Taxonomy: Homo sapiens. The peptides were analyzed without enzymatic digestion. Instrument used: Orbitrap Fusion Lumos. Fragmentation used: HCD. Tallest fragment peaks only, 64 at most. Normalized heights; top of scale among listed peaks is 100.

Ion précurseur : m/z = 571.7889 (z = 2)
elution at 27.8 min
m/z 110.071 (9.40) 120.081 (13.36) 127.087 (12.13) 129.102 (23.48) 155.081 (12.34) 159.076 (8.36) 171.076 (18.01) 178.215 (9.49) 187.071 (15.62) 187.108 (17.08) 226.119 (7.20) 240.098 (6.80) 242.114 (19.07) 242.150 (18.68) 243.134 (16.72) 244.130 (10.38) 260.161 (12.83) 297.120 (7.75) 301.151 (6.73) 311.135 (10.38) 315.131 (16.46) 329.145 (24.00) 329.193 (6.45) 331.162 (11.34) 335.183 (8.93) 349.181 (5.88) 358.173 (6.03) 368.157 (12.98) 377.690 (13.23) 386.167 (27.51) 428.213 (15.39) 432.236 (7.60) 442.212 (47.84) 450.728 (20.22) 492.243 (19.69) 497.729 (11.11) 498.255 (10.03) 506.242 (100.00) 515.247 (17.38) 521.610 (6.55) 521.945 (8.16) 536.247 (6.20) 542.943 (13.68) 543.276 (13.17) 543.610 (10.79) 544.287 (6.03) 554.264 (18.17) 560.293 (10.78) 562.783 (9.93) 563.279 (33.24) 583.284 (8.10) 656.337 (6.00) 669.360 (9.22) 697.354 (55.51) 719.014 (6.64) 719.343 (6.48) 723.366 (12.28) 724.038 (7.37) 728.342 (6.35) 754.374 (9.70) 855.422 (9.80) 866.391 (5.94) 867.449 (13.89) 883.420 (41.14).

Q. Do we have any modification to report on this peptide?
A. No, none to report.

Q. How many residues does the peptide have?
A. Length: 9 residues.

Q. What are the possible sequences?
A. FQRQHGEQL
How sure: 0.99

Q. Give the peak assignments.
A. 110.071 = immonium H, 120.081 = immonium F, 159.076 = int. GE-CO, 187.071 = int. GE, 242.150 = y2-H2O, 243.134 = y2-NH3, 260.161 = y2, 297.120 = int. GEQ-H2O, 315.131 = int. GEQ, 349.181 = b5++, 377.690 = b6++, 428.213 = y4-H2O, 432.236 = b3, 442.212 = b7++, 497.729 = b8-NH3++, 498.255 = y8++, 506.242 = b8++, 560.293 = b4, 562.783 = precursor-H2O++, 563.279 = precursor-NH3++, 583.284 = y5, 669.360 = a5, 697.354 = b5, 754.374 = b6, 855.422 = a7, 866.391 = b7-NH3, 867.449 = y7, 883.420 = b7

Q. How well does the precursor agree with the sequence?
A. The m/z calculates to 571.7887, so the error is +0.3 ppm.

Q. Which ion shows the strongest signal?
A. That's b8++ at m/z 506.242, in other words the first 8 residues (FQRQHGEQ), charge 2+.

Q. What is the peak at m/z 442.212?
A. For m/z 442.212, the assignment is b7++: the first 7 residues (FQRQHGE), charge 2+.